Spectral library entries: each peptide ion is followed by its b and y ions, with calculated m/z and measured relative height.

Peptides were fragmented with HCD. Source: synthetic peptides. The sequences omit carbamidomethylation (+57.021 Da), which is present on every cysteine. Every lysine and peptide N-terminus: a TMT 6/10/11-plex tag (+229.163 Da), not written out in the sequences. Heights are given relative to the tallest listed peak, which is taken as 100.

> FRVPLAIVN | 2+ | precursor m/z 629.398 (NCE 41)
(133.061 31%) = y1
(232.129 13%) = y2
(365.234 9%) = b4++
(377.239 4%) = b1
(421.776 34%) = b5++
(457.295 100%) = b6++
(513.837 35%) = b7++
(533.340 16%) = b2
(563.371 8%) = b8++
(632.408 6%) = b3
(729.461 3%) = b4
(842.545 22%) = b5
(913.582 94%) = b6
(1026.666 24%) = b7
(1125.735 2%) = b8

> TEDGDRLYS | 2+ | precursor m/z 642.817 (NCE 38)
(269.113 27%) = y2
(331.218 27%) = b1
(452.222 100%) = b6++
(460.260 27%) = b2
(508.764 13%) = b7++
(538.298 60%) = y4
(575.287 93%) = b3
(590.296 40%) = b8++
(632.309 13%) = b4
(710.347 100%) = y6
(747.336 53%) = b5
(825.374 27%) = y7
(954.416 13%) = y8

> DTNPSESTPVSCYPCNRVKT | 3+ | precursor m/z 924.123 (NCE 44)
(345.197 61%) = b1
(446.245 37%) = b2
(477.323 13%) = y2
(552.313 3%) = y7++
(560.288 100%) = b3
(576.392 10%) = y3
(657.341 6%) = b4
(744.373 12%) = b5
(873.415 17%) = b6
(960.447 9%) = b7
(1061.495 5%) = b8
(1103.619 12%) = y7
(1266.683 4%) = y8
(1426.713 3%) = y9
(1513.745 5%) = y10
(1709.866 3%) = y12

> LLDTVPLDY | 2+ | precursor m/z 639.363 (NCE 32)
(182.081 9%) = y1
(297.108 13%) = y2
(343.254 4%) = b1
(410.192 3%) = y3
(456.338 4%) = b2
(507.245 36%) = y4
(571.365 22%) = b3
(672.413 68%) = b4
(771.481 100%) = b5
(868.534 4%) = b6
(981.618 9%) = b7
(1096.645 7%) = b8

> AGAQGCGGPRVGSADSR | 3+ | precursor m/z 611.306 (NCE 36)
(175.119 5%) = y1
(262.151 84%) = y2
(301.207 3%) = b1
(358.229 2%) = b2
(429.266 4%) = b3
(557.324 4%) = b4
(571.290 2%) = b10++
(592.269 5%) = y6
(614.346 3%) = b5
(691.337 3%) = y7
(692.851 2%) = b13++
(728.370 3%) = b14++
(766.355 3%) = y16++
(774.377 2%) = b6
(785.883 100%) = b15++
(829.399 4%) = b16++
(831.398 3%) = b7
(888.419 4%) = b8

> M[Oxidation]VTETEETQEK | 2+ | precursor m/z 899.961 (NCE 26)
(376.276 100%) = y1
(377.206 68%) = b1
(476.274 59%) = b2
(505.318 38%) = y2
(577.322 24%) = b3
(633.377 34%) = y3
(706.364 46%) = b4
(734.425 71%) = y4
(807.412 18%) = b5
(863.467 45%) = y5
(936.455 28%) = b6
(992.510 35%) = y6
(1065.497 49%) = b7
(1093.557 63%) = y7
(1222.600 39%) = y8
(1294.603 22%) = b9
(1323.648 74%) = y9
(1422.716 68%) = y10
(1423.646 54%) = b10

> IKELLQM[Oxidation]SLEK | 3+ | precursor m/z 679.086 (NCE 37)
(343.254 12%) = b1
(350.760 7%) = b2++
(376.276 44%) = y1
(415.281 67%) = b3++
(471.823 81%) = b4++
(505.318 51%) = y2
(528.365 79%) = b5++
(592.394 100%) = b6++
(618.402 32%) = y3
(665.912 14%) = b7++
(705.434 53%) = y4
(709.428 12%) = b8++
(765.970 4%) = b9++
(829.555 12%) = b3
(830.491 5%) = b10++
(847.002 4%) = y10++
(852.470 12%) = y5
(942.639 18%) = b4
(980.528 7%) = y6
(1055.723 18%) = b5
(1093.612 2%) = y7
(1183.781 7%) = b6
(1659.976 2%) = b10